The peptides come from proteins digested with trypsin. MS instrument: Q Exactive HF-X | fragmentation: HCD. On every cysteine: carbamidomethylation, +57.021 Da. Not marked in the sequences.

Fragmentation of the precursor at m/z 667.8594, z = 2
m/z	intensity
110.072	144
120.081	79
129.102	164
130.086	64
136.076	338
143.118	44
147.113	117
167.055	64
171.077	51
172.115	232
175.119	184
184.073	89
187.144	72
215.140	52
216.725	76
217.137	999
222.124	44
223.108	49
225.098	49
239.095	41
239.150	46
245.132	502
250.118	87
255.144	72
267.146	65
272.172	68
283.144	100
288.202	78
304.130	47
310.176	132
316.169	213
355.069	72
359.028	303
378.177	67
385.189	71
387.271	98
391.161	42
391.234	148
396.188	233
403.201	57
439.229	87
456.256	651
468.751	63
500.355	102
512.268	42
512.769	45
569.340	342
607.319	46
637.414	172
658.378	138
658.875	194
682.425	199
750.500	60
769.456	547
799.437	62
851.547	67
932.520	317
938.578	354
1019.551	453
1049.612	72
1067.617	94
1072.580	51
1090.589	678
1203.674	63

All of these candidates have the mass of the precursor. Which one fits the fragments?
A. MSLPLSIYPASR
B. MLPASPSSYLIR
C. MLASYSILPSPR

Chosen: C (MLASYSILPSPR).

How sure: 0.99
Ion assignments: 175.119 y1 +R, 272.172 y2 +P, 456.256 y4 +PS, 569.340 y5 +L, 682.425 y6 +I, 769.456 y7 +S, 932.520 y8 +Y, 1019.551 y9 +S, 1090.589 y10 +A, 1203.674 y11 +L, 245.132 b2 +ML, 316.169 b3 +A, 403.201 b4 +S, 255.144 y2-NH3, 439.229 y4-NH3, 1072.580 y10-H2O, 385.189 b4-H2O, 217.137 a2, 136.076 Y immonium